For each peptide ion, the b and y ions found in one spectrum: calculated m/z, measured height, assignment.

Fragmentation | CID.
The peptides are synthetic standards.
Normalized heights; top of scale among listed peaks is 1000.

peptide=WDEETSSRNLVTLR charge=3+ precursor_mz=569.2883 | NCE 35
[175.12,15] "y1"
[195.13,10] "y3 2+"
[244.66,36] "y4 2+"
[288.20,26] "y2"
[301.21,17] "y5 2+"
[302.11,140] "b2"
[358.23,36] "y6 2+"
[389.25,409] "y3"
[431.16,46] "b3"
[436.28,55] "y7 2+"
[479.79,200] "y8 2+"
[488.32,729] "y4"
[496.21,63] "b8 2+"
[523.31,256] "y9 2+"
[553.23,72] "b9 2+"
[560.20,294] "b4"
[573.83,153] "y10 2+"
[601.40,539] "y5"
[609.77,187] "b10 2+"
[638.35,259] "y11 2+"
[659.31,71] "b11 2+"
[661.25,41] "b5"
[702.88,1000] "y12 2+"
[709.83,6] "b12 2+"
[715.45,180] "y6"
[748.28,29] "b6"
[760.39,515] "y13 2+"
[766.37,18] "b13 2+"
[835.31,1] "b7"
[871.55,3] "y7"
[958.58,1] "y8"
[991.41,25] "b8"
[1045.61,1] "y9"
[1105.45,9] "b9"
[1218.54,6] "b10"

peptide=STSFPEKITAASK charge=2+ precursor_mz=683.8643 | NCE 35
[234.14,41] "y2"
[276.12,32] "b3"
[305.18,23] "y3"
[376.22,21] "y4"
[389.19,6] "b7 2+"
[423.19,17] "b4"
[424.25,7] "y8 2+"
[445.73,4] "b8 2+"
[472.77,251] "y9 2+"
[477.27,79] "y5"
[496.26,8] "b9 2+"
[520.24,3] "b5"
[546.31,239] "y10 2+"
[567.30,11] "b11 2+"
[589.82,355] "y11 2+"
[590.35,355] "y6"
[610.81,15] "b12 2+"
[640.35,71] "y12 2+"
[649.28,12] "b6"
[718.45,77] "y7"
[777.38,16] "b7"
[847.49,49] "y8"
[890.46,59] "b8"
[944.54,1000] "y9"
[991.51,25] "b9"
[1062.55,37] "b10"
[1091.61,78] "y10"
[1133.58,84] "b11"
[1178.64,70] "y11"
[1220.62,58] "b12"

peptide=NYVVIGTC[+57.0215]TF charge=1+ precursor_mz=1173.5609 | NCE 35
[377.18,170] "b3"
[427.16,39] "y3"
[476.25,326] "b4"
[528.21,28] "y4"
[585.23,86] "y5"
[589.33,422] "b5"
[646.36,109] "b6"
[698.32,1000] "y6"
[747.40,327] "b7"
[797.39,469] "y7"
[896.45,112] "y8"
[907.43,300] "b8"
[1008.48,331] "b9"
[1059.52,33] "y9"

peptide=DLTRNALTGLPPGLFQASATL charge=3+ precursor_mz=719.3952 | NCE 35
[229.12,84] "b2"
[233.15,60] "y2"
[304.19,13] "y3"
[330.17,38] "b3"
[336.18,6] "b6 2+"
[391.22,39] "y4"
[443.24,54] "b8 2+"
[471.75,152] "b9 2+"
[486.27,81] "b4"
[528.30,1000] "b10 2+"
[576.82,125] "b11 2+"
[590.31,137] "y6"
[600.31,106] "b5"
[625.35,158] "b12 2+"
[653.86,975] "b13 2+"
[710.40,513] "b14 2+"
[737.38,57] "y7"
[783.94,106] "b15 2+"
[784.43,113] "b7"
[847.96,72] "b16 2+"
[850.47,157] "y8"
[883.48,157] "b17 2+"
[885.48,68] "b8"
[907.49,191] "y9"
[927.00,82] "b18 2+"
[942.50,202] "b9"
[962.52,410] "b19 2+"
[964.53,333] "y19 2+"
[1004.54,117] "y10"
[1013.04,877] "b20 2+"
[1055.58,764] "b10"
[1101.59,669] "y11"
[1152.64,24] "b11"
[1214.68,8] "y12"
[1249.69,9] "b12"
[1271.70,1] "y13"
[1306.71,40] "b13"
[1372.75,2] "y14"
[1419.80,6] "b14"
[1485.83,5] "y15"
[1556.87,4] "y16"

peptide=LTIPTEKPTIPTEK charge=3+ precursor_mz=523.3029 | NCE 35
[147.11,1] "y1"
[189.11,1] "y3 2+"
[215.14,91] "b2"
[237.63,5] "y4 2+"
[276.16,1] "y2"
[294.17,1] "y5 2+"
[328.22,23] "b3"
[392.23,4] "b7 2+"
[393.22,35] "y7 2+"
[425.28,4] "b4"
[440.76,7] "b8 2+"
[457.27,11] "y8 2+"
[474.26,32] "y4"
[491.28,7] "b9 2+"
[526.32,1] "b5"
[547.83,7] "b10 2+"
[572.32,26] "y10 2+"
[587.34,5] "y5"
[596.35,1] "b11 2+"
[655.37,9] "b6"
[677.38,1000] "y12 2+"
[688.39,5] "y6"
[711.40,5] "b13 2+"
[727.91,163] "y13 2+"
[783.46,5] "b7"
[785.44,27] "y7"
[880.51,2] "b8"
[913.54,2] "y8"
[981.56,1] "b9"
[1042.58,1] "y9"
[1094.65,4] "b10"
[1143.63,1] "y10"

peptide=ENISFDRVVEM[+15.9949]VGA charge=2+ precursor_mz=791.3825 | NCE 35
[244.09,6] "b2"
[246.14,18] "y3"
[357.18,8] "b3"
[393.18,39] "y4"
[444.21,7] "b4"
[481.24,5] "b8 2+"
[496.25,2] "y9 2+"
[522.22,63] "y5"
[591.28,45] "b5"
[595.30,26] "b10 2+"
[613.30,20] "y11 2+"
[621.29,41] "y6"
[668.81,1000] "b11 2+"
[706.30,44] "b6"
[718.35,907] "b12 2+"
[720.36,85] "y7"
[726.86,4] "y13 2+"
[746.86,713] "b13 2+"
[862.41,25] "b7"
[876.46,24] "y8"
[961.47,64] "b8"
[991.49,34] "y9"
[1060.54,276] "b9"
[1138.56,22] "y10"
[1189.58,127] "b10"
[1225.59,33] "y11"
[1336.62,77] "b11"
[1338.67,5] "y12"
[1435.69,4] "b12"

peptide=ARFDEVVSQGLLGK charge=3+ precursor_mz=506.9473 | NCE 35
[147.11,15] "y1"
[159.11,7] "y3 2+"
[188.11,4] "b3 2+"
[204.13,223] "y2"
[228.15,21] "b2"
[244.17,8] "y5 2+"
[245.62,10] "b4 2+"
[308.19,29] "y6 2+"
[310.15,22] "b5 2+"
[317.22,176] "y3"
[351.71,333] "y7 2+"
[359.68,311] "b6 2+"
[375.21,9] "b3"
[401.25,600] "y8 2+"
[430.30,95] "y4"
[450.78,68] "y9 2+"
[452.73,364] "b8 2+"
[487.32,524] "y5"
[490.24,61] "b4"
[515.30,13] "y10 2+"
[516.76,111] "b9 2+"
[545.27,200] "b10 2+"
[572.81,13] "y11 2+"
[601.81,329] "b11 2+"
[615.38,257] "y6"
[619.28,183] "b5"
[658.35,1000] "b12 2+"
[686.86,153] "b13 2+"
[702.41,933] "y7"
[718.35,803] "b6"
[724.40,3] "y13 2+"
[801.48,236] "y8"
[817.42,294] "b7"
[900.55,12] "y9"
[904.45,11] "b8"
[1029.59,1] "y10"
[1032.51,1] "b9"
[1089.53,4] "b10"
[1202.62,4] "b11"

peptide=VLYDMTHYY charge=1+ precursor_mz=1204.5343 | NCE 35
[345.14,6] "y2"
[376.22,1] "b3"
[482.20,138] "y3"
[491.25,10] "b4"
[583.25,78] "y4"
[622.29,13] "b5"
[714.29,86] "y5"
[723.34,31] "b6"
[829.32,54] "y6"
[860.40,488] "b7"
[992.38,84] "y7"
[1023.46,1000] "b8"
[1105.47,13] "y8"